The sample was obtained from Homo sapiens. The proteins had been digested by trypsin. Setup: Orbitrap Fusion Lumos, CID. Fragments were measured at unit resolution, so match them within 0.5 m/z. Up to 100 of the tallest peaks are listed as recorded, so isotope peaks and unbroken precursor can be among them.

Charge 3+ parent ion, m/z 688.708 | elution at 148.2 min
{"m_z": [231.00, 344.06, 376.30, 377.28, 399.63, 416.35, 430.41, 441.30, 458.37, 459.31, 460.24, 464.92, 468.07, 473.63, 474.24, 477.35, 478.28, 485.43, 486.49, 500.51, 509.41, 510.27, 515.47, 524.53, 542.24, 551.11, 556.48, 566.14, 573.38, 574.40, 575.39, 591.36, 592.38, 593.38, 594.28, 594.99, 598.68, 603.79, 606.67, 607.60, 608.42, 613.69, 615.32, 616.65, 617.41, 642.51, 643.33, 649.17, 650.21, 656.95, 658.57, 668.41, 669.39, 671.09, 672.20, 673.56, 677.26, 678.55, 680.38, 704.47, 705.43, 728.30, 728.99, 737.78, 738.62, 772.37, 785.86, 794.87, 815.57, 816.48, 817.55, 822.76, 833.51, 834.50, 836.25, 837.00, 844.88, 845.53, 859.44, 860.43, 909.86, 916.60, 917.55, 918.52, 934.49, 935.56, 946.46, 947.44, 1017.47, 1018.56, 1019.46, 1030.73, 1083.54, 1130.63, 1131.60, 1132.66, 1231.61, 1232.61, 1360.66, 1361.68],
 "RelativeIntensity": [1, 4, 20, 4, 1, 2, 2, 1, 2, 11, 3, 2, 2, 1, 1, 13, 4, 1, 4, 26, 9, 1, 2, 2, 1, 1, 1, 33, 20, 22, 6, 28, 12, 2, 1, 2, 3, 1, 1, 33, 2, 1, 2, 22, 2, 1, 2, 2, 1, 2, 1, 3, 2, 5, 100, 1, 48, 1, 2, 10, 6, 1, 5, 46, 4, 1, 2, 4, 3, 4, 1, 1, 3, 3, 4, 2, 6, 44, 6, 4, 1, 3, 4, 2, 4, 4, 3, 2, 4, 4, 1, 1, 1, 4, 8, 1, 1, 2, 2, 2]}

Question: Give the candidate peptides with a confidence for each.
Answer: [TMT6plex]-DC[Carbamidomethyl]SGPLSALTELNTK[TMT6plex] (99%)

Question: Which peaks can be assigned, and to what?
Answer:
376.30	y1
477.35	y2
591.36	y3
704.47	y4
833.51	y5
934.49	y6
859.44	b6
946.46	b7
1017.47	b8
509.41	b8 2+
1130.63	b9
566.14	b9 2+
616.65	b10 2+
737.78	b12 2+
844.88	b14 2+
459.31	y2-H2O
573.38	y3-H2O
574.40	y3-NH3
815.57	y5-H2O
816.48	y5-NH3
916.60	y6-H2O
917.55	y6-NH3
464.92	b7-H2O 2+
500.51	b8-H2O 2+
607.60	b10-H2O 2+
672.20	b11-H2O 2+
377.28	y1 M+1
460.24	y2-H2O M+1
478.28	y2 M+1
575.39	y3-NH3 M+1
592.38	y3 M+1
705.43	y4 M+1
817.55	y5-NH3 M+1
918.52	y6-NH3 M+1
947.44	b7 M+1

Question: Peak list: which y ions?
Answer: y1, y2, y3, y4, y5 and y6.